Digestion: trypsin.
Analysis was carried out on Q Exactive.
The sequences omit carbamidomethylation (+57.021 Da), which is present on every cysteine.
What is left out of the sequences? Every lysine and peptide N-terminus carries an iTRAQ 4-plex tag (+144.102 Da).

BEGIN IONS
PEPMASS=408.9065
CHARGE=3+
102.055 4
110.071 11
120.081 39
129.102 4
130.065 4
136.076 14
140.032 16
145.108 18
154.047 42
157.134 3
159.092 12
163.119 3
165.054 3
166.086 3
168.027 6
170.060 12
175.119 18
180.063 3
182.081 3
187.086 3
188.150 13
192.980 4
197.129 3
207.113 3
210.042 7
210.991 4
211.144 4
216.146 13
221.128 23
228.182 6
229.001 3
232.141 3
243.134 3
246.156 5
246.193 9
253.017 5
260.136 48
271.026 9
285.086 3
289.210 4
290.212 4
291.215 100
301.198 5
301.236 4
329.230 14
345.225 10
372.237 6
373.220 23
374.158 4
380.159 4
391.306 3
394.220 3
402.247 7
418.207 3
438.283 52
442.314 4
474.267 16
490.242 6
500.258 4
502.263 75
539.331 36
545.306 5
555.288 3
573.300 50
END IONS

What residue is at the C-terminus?
Lysine [K].

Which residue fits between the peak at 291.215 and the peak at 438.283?
Measured gap 147.068 versus residue mass 147.068: a match to phenylalanine (F).

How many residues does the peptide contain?
Length: 8 residues.

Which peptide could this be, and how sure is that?
DLEAITFK [confident]

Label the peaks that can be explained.
102.06 -> immonium E, 120.08 -> immonium F, 145.11 -> whole tag, 232.14 -> a(1), 243.13 -> internal LE, 260.14 -> b(1), 291.22 -> y(1), 345.23 -> a(2), 373.22 -> b(2), 438.28 -> y(2), 474.27 -> a(3), 502.26 -> b(3), 539.33 -> y(3), 545.31 -> a(4), 555.29 -> b(4)-H2O, 573.30 -> b(4)